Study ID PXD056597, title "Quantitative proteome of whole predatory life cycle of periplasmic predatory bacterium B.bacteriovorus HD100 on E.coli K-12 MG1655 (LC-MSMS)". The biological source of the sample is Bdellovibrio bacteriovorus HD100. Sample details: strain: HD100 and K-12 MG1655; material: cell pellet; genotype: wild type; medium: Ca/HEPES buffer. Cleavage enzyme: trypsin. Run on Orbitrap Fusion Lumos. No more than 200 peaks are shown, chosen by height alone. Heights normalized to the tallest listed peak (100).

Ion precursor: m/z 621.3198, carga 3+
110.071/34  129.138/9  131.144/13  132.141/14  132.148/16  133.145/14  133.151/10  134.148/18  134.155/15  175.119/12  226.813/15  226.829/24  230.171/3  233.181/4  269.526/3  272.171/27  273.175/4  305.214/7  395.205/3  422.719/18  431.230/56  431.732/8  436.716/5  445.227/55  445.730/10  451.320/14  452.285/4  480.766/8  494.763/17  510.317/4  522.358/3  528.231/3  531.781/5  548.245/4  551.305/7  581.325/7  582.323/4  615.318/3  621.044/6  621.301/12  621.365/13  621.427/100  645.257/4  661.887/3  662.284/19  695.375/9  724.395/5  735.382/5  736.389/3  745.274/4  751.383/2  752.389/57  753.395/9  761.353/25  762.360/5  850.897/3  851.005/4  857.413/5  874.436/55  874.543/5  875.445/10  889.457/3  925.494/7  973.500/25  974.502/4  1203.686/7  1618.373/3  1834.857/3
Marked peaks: 175.119 y1 +R; 548.245 y5; 662.284 y6 +N; 761.353 y7 +V; 874.436 y8 +L; 973.500 y9 +V; 452.285 b1 +[+304.2071]-F; 581.325 b2 +E; 695.375 b3 +N; 752.389 b4 +G; 889.457 b5 +H; 445.227 b5++; 494.763 b6++ +V; 551.305 b7++ +L; 645.257 y6-NH3; 857.413 y8-NH3; 436.716 b5-NH3++; 724.395 a4; 615.318 p-H2O+++; 110.071 immonium H; 305.214 cleaved tag; 129.138 tag reporter; 131.144 tag reporter; 132.141 tag reporter; 132.148 tag reporter; 133.145 tag reporter; 133.151 tag reporter; 134.148 tag reporter; 134.155 tag reporter; 445.730 b5++ M+1; 582.323 b2 M+1; 753.395 b4 M+1; 762.360 y7 M+1; 875.445 y8 M+1; 974.502 y9 M+1
Rank 1: [+304.2071]-FENGHVLVNSNGDR
P(correct): 0.99
Modifications: a TMTpro tag on the N-terminus
Calculated monoisotopic mass: 1860.9403 Da
Precursor mass error: -1.5 ppm
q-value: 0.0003
Species: Bdellovibrio bacteriovorus
Order not fixed by the main ion series: S10-D13